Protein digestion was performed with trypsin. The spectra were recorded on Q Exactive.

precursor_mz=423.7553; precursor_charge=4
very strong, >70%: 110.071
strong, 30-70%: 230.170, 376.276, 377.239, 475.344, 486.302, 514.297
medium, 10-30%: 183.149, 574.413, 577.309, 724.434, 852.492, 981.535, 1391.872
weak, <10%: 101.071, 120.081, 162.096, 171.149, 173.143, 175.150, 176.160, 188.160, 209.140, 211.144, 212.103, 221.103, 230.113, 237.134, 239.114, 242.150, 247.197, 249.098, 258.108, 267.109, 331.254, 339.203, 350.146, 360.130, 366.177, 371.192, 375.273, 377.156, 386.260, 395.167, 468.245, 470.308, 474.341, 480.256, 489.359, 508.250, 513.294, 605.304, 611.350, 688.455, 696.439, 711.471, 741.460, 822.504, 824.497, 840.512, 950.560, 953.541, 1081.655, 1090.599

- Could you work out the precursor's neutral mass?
  Taking the proton mass 1.00728 off the m/z and then multiplying by 4 gives 1690.992 Da.

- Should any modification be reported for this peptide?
  Yes, it bears a TMT 6/10/11-plex tag on the N-terminus and a TMT 6/10/11-plex tag on K10.

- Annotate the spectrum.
  376.276 -> y1 | 475.344 -> y2 | 574.413 -> y3 | 711.471 -> y4 | 840.512 -> y5 | 1081.655 -> y7 | 377.239 -> b1 | 514.297 -> b2 | 611.350 -> b3 | 724.434 -> b4 | 852.492 -> b5 | 981.535 -> b6 | 822.504 -> y5-H2O | 950.560 -> y6-H2O | 486.302 -> a2 | 696.439 -> a4 | 824.497 -> a5 | 953.541 -> a6 | 183.149 -> int(PL-CO) | 209.140 -> int(HV-CO) | 211.144 -> int(PL) | 230.113 -> int(QE-CO) | 237.134 -> int(HV) | 239.114 -> int(EH-CO) | 242.150 -> int(LQ) | 249.098 -> int(EH-H2O) | 258.108 -> int(QE) | 267.109 -> int(EH) | 339.203 -> int(PLQ) | 366.177 -> int(EHV) | 371.192 -> int(LQE) | 377.156 -> int(QEH-H2O) | 395.167 -> int(QEH) | 468.245 -> int(PLQE) | 508.250 -> int(LQEH) | 605.304 -> int(PLQEH) | 101.071 -> Imm-Q | 110.071 -> Imm-H | 120.081 -> Imm-F | 230.170 -> tag ion

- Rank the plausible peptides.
  (tmt)-FHPLQEHVVK(tmt) (almost certain)

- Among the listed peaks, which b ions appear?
  b1, b2, b3, b4, b5 and b6.

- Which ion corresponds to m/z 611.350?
  m/z 611.350 is identified as b3, representing the first 3 residues (FHP), charge 1+.

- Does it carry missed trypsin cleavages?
  No, none.